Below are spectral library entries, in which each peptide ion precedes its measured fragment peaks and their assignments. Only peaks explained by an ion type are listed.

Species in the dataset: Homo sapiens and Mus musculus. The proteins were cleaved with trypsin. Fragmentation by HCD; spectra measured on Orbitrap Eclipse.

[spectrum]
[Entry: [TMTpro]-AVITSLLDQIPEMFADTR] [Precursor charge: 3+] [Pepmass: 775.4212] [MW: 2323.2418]
120.081, 0.10 = immonium F; 158.092, 0.04 = y1-NH3+; 173.128, 0.04 = int SL-CO; 175.119, 0.15 = y1+; 199.108, 0.09 = int PE-CO; 201.123, 0.08 = int SL;
227.103, 0.21 = int PE; 229.118, 0.06 = int LD; 244.093, 0.08 = int DQ; 259.140, 0.05 = y2-NH3+; 276.167, 0.78 = y2+; 305.215, 0.05 = whole tag;
342.202, 0.03 = int LLD; 348.257, 0.03 = a1+; 357.177, 0.05 = int LDQ; 358.143, 0.11 = int PEM; 374.168, 0.03 = y3-NH3+; 376.252, 0.23 = b1+;
391.194, 0.03 = y3+; 447.325, 0.04 = a2+; 475.320, 0.69 = b2+; 560.409, 0.03 = a3+; 588.404, 0.42 = b3+; 609.299, 0.05 = y5+;
671.441, 0.13 = b4-H2O+; 689.452, 0.21 = b4+; 691.276, 0.04 = int PEMFAD; 740.339, 0.17 = y6+; 758.473, 0.58 = b5-H2O+; 861.572, 0.05 = a6+;
869.382, 0.10 = y7+; 871.557, 0.18 = b6-H2O+; 889.567, 0.20 = b6+; 948.425, 0.04 = y8-H2O+; 949.413, 0.04 = y8-NH3+; 966.434, 1.00 = y8+;
1002.652, 0.05 = b7+; 1079.518, 0.07 = y9+; 1117.678, 0.10 = b8+; 1190.551, 0.04 = y10-NH3+; 1207.577, 0.04 = y10+; 1245.736, 0.04 = b9+;
1322.604, 0.06 = y11+
Match confidence: almost certain

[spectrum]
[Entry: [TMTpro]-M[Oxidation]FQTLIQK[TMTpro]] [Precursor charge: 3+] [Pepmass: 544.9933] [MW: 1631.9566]
120.081, 0.48 = immonium F; 226.164, 0.05 = y1++; 276.134, 0.06 = int FQ; 281.680, 0.09 = y2-NH3++; 305.215, 0.36 = whole tag; 451.320, 1.00 = y1+;
452.250, 0.94 = b1+; 535.321, 0.08 = b2-CH4SO+; 561.368, 0.10 = y2-H2O+; 562.353, 0.30 = y2-NH3+; 571.324, 0.09 = a2+; 579.379, 0.53 = y2+;
582.362, 0.05 = y7-H2O++; 599.319, 0.35 = b2+; 663.379, 0.16 = b3-CH4SO+; 692.463, 0.24 = y3+; 727.377, 0.22 = b3+; 764.427, 0.15 = b4-CH4SO+;
810.415, 0.27 = b4-H2O+; 828.425, 0.28 = b4+; 877.510, 0.05 = b5-CH4SO+; 941.509, 0.07 = b5+
Match confidence: almost certain

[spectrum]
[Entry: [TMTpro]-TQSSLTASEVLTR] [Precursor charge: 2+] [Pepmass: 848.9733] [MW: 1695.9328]
158.092, 0.17 = y1-NH3+; 175.118, 1.00 = y1+; 259.140, 0.29 = y2-NH3+; 276.166, 0.20 = y2+; 305.214, 0.45 = whole tag; 378.267, 0.18 = a1+;
389.250, 0.23 = y3+; 406.262, 0.51 = b1+; 488.319, 0.94 = y4+; 534.321, 0.32 = b2+; 621.353, 0.25 = b3+; 690.373, 0.19 = b4-H2O+;
704.393, 0.21 = y6+; 708.384, 0.47 = b4+; 775.430, 0.29 = y7+; 821.468, 0.34 = b5+; 876.478, 0.29 = y8+; 922.516, 0.25 = b6+;
989.560, 0.19 = y9+; 1076.594, 0.40 = y10+; 1080.584, 0.15 = b8+; 1163.626, 0.59 = y11+; 1209.628, 0.23 = b9+; 1274.656, 0.15 = y12-NH3+;
1291.684, 0.55 = y12+; 1308.700, 0.14 = b10+
Match confidence: almost certain

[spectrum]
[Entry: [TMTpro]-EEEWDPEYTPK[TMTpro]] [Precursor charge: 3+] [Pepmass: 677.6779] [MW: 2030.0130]
136.076, 0.30 = immonium Y; 159.092, 0.15 = immonium W; 181.097, 0.02 = int TP-H2O; 185.092, 0.03 = int DP-CO; 199.108, 0.22 = int TP; 213.087, 0.04 = int DP;
227.103, 0.38 = int PE; 237.124, 0.04 = int YT-CO; 247.108, 0.02 = int YT-H2O; 265.119, 0.04 = int YT; 274.690, 0.24 = y2++; 302.114, 0.03 = int WD;
305.215, 0.12 = whole tag; 324.120, 0.02 = int DPE-H2O; 342.130, 0.04 = int DPE; 362.172, 0.02 = int YTP; 390.167, 0.07 = int PEY; 397.741, 0.01 = y4-H2O++;
406.263, 0.03 = a1+; 434.258, 0.17 = b1+; 451.321, 0.43 = y1+; 491.214, 0.02 = int PEYT; 535.306, 0.04 = a2+; 548.374, 1.00 = y2+;
563.300, 0.20 = b2+; 631.411, 0.02 = y3-H2O+; 649.421, 0.13 = y3+; 664.348, 0.10 = a3+; 674.332, 0.02 = b3-H2O+; 692.343, 0.45 = b3+;
794.473, 0.02 = y4-H2O+; 812.484, 0.06 = y4+; 850.427, 0.06 = a4+; 878.422, 0.11 = b4+; 975.438, 0.06 = b5-H2O+; 993.449, 0.75 = b5+;
1038.578, 0.02 = y6+; 1090.502, 0.01 = b6+; 1191.549, 0.03 = a7+; 1219.544, 0.11 = b7+
Match confidence: almost certain

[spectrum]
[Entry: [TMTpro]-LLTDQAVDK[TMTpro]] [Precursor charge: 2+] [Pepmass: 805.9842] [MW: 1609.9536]
305.214, 0.49 = whole tag; 390.303, 0.51 = a1+; 418.298, 1.00 = b1+; 451.320, 0.59 = y1+; 503.387, 0.08 = a2+; 531.383, 0.44 = b2+;
566.347, 0.28 = y2+; 632.430, 0.12 = b3+; 665.415, 0.13 = y3+; 736.452, 0.16 = y4+; 747.456, 0.40 = b4+; 847.484, 0.08 = y5-NH3+;
864.509, 0.11 = y5+; 875.516, 0.19 = b5+; 946.551, 0.21 = b6+; 947.555, 0.24 = b6+ M+1; 1045.620, 0.05 = b7+; 1080.585, 0.06 = y7+;
1160.646, 0.10 = b8+
Match confidence: almost certain